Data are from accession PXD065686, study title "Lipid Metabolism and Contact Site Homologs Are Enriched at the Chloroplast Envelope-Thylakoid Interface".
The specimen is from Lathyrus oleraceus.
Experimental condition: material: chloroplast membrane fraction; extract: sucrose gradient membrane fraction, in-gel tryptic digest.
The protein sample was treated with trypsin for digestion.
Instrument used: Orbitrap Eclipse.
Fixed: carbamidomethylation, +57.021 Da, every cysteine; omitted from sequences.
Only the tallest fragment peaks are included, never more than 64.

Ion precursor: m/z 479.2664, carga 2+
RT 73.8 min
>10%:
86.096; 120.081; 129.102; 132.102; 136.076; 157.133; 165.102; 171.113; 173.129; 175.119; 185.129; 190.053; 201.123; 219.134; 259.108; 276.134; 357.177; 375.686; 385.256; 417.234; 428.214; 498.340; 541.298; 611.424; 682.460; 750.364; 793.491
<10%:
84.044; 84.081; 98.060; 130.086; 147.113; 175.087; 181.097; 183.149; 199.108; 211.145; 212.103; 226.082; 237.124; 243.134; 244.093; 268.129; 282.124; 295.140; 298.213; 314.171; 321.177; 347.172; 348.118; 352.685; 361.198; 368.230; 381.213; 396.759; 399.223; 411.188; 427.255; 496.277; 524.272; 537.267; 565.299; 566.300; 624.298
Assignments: {"84.04": "imm(E-H2O)", "86.10": "imm(L/I)", "132.10": "y1+", "157.13": "a2+", "185.13": "b2+", "201.12": "y2-H2O+", "219.13": "y2+", "298.21": "b3+", "314.17": "int(AIE)", "357.18": "int(IEN)", "399.22": "y4-H2O+", "417.23": "y4+", "427.26": "b4+", "428.21": "int(AIEN)", "524.27": "b5-NH3+", "541.30": "b5+"}
Potential peptides:
  LAIENPTSL 99%
Mods: none
Elemental formula: C42H72N10O15
Precursor error: +0.4 ppm
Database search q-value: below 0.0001
Protein: threonine--tRNA ligase (KIW84_053043, A0A9D5AG57)
Species: Pisum sativum
Residues the ladder does not order: L1-A2, P6-T7
Likely co-fragmented peptide: FQAILPLR, charge 2, m/z 479.30; its peaks: y1+ 175.12, b2+ 276.13, b3+ 347.17, y3+ 385.26, y4+ 498.34, y5+ 611.42, y6+ 682.46